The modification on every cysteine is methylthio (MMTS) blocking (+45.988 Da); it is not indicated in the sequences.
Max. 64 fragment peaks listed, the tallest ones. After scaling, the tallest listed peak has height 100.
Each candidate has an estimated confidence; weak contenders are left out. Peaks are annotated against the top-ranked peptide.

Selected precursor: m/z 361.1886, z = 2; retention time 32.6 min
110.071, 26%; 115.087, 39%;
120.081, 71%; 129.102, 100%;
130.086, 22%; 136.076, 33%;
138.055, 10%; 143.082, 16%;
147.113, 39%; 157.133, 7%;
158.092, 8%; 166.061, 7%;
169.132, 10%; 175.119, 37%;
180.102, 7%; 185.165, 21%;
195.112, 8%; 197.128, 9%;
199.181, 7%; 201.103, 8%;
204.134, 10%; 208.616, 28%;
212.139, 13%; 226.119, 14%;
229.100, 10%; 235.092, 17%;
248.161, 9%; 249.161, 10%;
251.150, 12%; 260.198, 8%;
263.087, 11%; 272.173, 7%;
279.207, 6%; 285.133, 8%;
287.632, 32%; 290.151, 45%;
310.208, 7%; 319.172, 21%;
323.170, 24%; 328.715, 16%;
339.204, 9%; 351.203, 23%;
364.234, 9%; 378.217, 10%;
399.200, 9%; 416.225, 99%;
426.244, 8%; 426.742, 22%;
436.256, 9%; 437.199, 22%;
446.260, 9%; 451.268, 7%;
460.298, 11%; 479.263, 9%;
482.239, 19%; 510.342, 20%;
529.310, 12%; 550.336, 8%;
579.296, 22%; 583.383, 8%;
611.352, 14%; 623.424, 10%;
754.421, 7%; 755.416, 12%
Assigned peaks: 147.113 (y1 +K), 204.134 (y2 +G), 351.203 (y3 +F), 482.239 (y4 +M), 579.296 (y5 +P), 290.151 (y5++), 143.082 (b2 +AA), 129.102 (y1-H2O), 130.086 (y1-NH3), 115.087 (a2), 212.139 (a3), 120.081 (imm F)
Candidate: AAPMFGK (secure)
PTMs: none | Precursor mass error: -0.3 ppm | Explained intensity: 35% | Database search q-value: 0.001 | Protein's organism: Rattus norvegicus | Measured neutral mass: 720.363 Da

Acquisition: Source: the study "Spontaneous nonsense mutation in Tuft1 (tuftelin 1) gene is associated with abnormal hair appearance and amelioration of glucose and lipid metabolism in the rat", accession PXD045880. The sample comes from Rattus norvegicus. Conditions of this sample: strain: BXH6 recombinant inbred; material: liver; genotype: Tuft1 nonsense mutant. Peptides were generated by digestion with trypsin. Recorded with HCD fragmentation (instrument: Orbitrap Exploris 480).